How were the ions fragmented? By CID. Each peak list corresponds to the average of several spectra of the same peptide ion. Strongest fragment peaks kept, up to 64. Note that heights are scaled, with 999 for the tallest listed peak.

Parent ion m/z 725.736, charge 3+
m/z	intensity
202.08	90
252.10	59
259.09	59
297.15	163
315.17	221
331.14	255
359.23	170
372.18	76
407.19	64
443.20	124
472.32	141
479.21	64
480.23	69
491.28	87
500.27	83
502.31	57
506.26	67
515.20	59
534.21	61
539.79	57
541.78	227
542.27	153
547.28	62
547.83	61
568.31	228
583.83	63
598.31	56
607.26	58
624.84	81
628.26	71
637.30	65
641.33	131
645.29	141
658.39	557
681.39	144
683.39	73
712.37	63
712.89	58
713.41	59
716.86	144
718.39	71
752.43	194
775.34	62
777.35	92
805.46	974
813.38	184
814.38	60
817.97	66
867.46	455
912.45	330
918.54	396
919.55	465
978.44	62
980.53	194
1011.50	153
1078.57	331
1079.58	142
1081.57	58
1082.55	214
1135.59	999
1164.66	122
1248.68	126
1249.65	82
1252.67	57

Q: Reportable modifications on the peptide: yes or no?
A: None to report.

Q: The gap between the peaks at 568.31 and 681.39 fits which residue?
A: A residue mass of 113.08, that of leucine or isoleucine (L/I), matches the observed gap of 113.08.

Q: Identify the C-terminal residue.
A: K (lysine).

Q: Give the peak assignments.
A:
y5 568.31
y6 +L 681.39
y7 +A 752.43
y8 +D 867.46
y9 +L 980.53
y11 +AL 1164.66
b4 443.20
b5 +V 542.27
b6 +V 641.33
b8 +GD 813.38
b8 2+ 407.19
b9 +V 912.45
b10 +V 1011.50
b10 2+ 506.26
b11 +A 1082.55
b11 2+ 541.78
b12 2+ +L 598.31
b14 2+ +LD 712.37
b8 iso1 814.38

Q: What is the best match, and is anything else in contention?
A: SAFHVVGDVVALLDALGIHNK (almost certain)

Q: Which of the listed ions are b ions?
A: b4, b5, b6, b8, b9, b10, b11, b12 and b14.

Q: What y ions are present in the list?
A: y5, y6, y7, y8, y9 and y11.

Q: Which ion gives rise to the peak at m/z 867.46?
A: The m/z 867.46 peak is y8, meaning the last 8 residues (DALGIHNK), charge 1+.